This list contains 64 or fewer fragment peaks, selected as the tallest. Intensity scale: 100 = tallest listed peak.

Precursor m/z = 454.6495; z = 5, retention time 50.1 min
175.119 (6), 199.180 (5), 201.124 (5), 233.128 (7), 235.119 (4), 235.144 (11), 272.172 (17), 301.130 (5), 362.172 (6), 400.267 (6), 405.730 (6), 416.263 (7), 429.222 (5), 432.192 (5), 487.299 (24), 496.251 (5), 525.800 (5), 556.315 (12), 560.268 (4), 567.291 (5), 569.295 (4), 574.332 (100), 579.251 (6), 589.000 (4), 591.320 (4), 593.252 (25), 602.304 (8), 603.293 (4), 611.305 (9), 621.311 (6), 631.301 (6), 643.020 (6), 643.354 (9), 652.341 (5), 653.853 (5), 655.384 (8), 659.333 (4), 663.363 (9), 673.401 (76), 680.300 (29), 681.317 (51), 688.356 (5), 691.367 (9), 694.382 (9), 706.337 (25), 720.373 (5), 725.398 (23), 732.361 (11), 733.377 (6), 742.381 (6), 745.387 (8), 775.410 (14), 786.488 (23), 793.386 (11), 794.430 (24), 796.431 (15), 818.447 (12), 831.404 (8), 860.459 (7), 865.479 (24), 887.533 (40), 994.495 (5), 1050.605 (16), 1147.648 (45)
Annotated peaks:
574.332	y5
673.401	y6
1147.648	y10
887.533	y8
487.299	y4
786.488	y7
272.172	y2
1050.605	y9
235.144	a2
655.384	y6-18
175.119	y1
362.172	internal PYT
733.377	b12-18^2
400.267	y3
742.381	b12^2
301.130	internal YH
429.222	internal KYH
525.800	y9^2
560.268	internal KYHM
Matches:
1. YVKYHMATKPYTIVSSKPR, 0.99
Mods: none
Chemical formula: C105H165N27O27S
Monoisotopic mass: 2268.2089 Da
Intensity explained: 46%

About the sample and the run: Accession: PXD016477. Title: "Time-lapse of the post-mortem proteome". The specimen is from Mus musculus. Experimental condition: strain: CBB6F1; material: mandible (dentary); genotype: wild type; treatment: post-mortem at 21 °C; time: 24 h post-mortem. The proteins underwent trypsin digestion. Spectra from Q Exactive.